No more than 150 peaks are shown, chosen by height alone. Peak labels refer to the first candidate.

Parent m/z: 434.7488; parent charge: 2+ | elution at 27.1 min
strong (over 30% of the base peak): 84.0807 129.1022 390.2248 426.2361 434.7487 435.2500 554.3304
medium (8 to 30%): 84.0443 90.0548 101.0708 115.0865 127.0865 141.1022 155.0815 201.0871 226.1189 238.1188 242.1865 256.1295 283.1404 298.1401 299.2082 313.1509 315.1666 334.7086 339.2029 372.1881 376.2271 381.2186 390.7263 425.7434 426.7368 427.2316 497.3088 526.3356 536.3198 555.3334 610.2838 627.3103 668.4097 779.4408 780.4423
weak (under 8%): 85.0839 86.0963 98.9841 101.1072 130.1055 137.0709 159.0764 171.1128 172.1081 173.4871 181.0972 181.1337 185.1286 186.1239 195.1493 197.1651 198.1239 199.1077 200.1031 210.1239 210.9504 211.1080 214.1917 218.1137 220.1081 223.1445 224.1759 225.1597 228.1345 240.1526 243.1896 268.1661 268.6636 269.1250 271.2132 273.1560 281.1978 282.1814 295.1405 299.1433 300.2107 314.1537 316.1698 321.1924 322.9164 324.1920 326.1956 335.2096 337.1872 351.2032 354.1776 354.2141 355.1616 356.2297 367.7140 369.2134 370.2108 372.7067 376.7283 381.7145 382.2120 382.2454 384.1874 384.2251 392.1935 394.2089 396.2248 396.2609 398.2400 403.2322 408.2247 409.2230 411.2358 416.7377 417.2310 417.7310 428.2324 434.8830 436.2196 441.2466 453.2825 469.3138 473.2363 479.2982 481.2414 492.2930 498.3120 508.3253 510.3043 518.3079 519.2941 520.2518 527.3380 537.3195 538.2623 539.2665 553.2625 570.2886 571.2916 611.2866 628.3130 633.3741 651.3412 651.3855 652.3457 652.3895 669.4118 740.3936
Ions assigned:
immonium Q-17	84.0443
immonium K-17	84.0807
immonium K-17 13C	85.0839
immonium L/I	86.0963
y1	90.0548
immonium Q	101.0708
a1	101.1072
GP-28 internal	127.0865
GP internal	155.0815
TG internal	159.0764
LG internal	171.1128
PT-18 internal	181.0972
PQ-28 internal	198.1239
PT internal	199.1077
y2-18	200.1031
y2-17	201.0871
a2	214.1917
y2	218.1137
b2-18	224.1759
b2-17	225.1597
PQ internal	226.1189
GPT-18 internal	238.1188
b5-18^2	240.1526
b2	242.1865
b2 13C	243.1896
GPT internal	256.1295
LGP internal	268.1661
b6-18^2	268.6636
a3	271.2132
b3-18	281.1978
b3-17	282.1814
GPQ internal	283.1404
y3-17	298.1401
y3-17 13C	299.1433
b3	299.2082
b3 13C	300.2107
GPTG internal	313.1509
GPTG internal 13C	314.1537
y3	315.1666
y3 13C	316.1698
b7^2	326.1956
y4-18	354.1776
y4-17	355.1616
LGPT internal	369.2134
y4	372.1881
b8-18^2	381.2186
b8-17^2	381.7145
TGPQ internal	384.1874
b8^2	390.2248
b8^2 13C	390.7263
b4	396.2609
prec-18^2	425.7434
prec-17^2	426.2361
prec-17^2 13C	426.7368
prec^2	434.7487
prec^2 13C	435.2500
a5	469.3138
y5	473.2363
b5-18	479.2982
PTGPQ internal	481.2414
b5	497.3088
b5 13C	498.3120
a6	526.3356
a6 13C	527.3380
b6-18	536.3198
b6-18 13C	537.3195
y6-17	553.2625
b6	554.3304
b6 13C	555.3334
y6	570.2886
y6 13C	571.2916
y7-17	610.2838
y7-17 13C	611.2866
y7	627.3103
y7 13C	628.3130
b7-18	633.3741
b7	651.3855
b7 13C	652.3895
y8	740.3936
b8	779.4408
b8 13C	780.4423
Call: KLGPTGPQA [99%]
Modifications: none | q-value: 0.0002 | Residues whose order the peaks leave open: none

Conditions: This one is from Homo sapiens. Sample details: run type: fraction series; strain: SK-N-MC expressing HLA-A*02:01; material: cells; health: Ewing sarcoma; treatment: interferon gamma; dose: 100 IU/mL; time: 24 h; extract: HLA class I peptides (bb7.2 immunoprecipitation); fraction: 9. Was there a digestion step? No, the peptides were measured without protease treatment. Run on Orbitrap Fusion, fragmented with HCD.